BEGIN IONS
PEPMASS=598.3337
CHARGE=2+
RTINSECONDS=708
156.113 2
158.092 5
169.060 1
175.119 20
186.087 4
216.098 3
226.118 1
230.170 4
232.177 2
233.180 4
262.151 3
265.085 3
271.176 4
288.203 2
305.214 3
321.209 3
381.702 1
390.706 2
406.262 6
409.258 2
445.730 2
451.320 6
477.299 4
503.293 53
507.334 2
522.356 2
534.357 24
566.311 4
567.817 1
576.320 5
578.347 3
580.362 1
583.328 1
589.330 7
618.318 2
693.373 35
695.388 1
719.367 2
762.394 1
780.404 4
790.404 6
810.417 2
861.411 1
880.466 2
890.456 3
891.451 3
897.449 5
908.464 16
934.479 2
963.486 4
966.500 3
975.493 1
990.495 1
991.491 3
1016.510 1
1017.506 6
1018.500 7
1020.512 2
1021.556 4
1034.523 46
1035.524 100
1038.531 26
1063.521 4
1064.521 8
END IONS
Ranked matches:
1. (+304.21)-TATDSQIR - 99%
Precursor error: -0.0 ppm
Share of listed intensity explained: 37%
Backbone bonds with an ion: 7 of 7
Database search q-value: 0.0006
Source protein: Importin-4 (Ipo4, Q8VI75)
Location: 47-54
Species: Mus musculus
Observed mass: 1194.653 Da
Cleavage: one end was not made by the enzyme
Order not shown by the fragments: none
Peak assignments: 175.12 -> y1 | 288.20 -> y2 | 503.29 -> y4 | 618.32 -> y5 | 719.37 -> y6 | 790.40 -> y7 | 406.26 -> b1 | 477.30 -> b2 | 578.35 -> b3 | 693.37 -> b4 | 780.40 -> b5 | 908.46 -> b6 | 1021.56 -> b7 | 158.09 -> y1-17 | 271.18 -> y2-17 | 762.39 -> b5-18 | 890.46 -> b6-18 | 880.47 -> a6 | 589.33 -> p-18^2 | 305.21 -> whole tag

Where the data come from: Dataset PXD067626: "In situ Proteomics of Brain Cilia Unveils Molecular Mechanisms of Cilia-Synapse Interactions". Sample species: Mus musculus. Sample details: extract: streptavidin-enriched biotinylated proteins; fraction: fraction 1. Cleavage enzyme: trypsin. The experiment used HCD for fragmentation.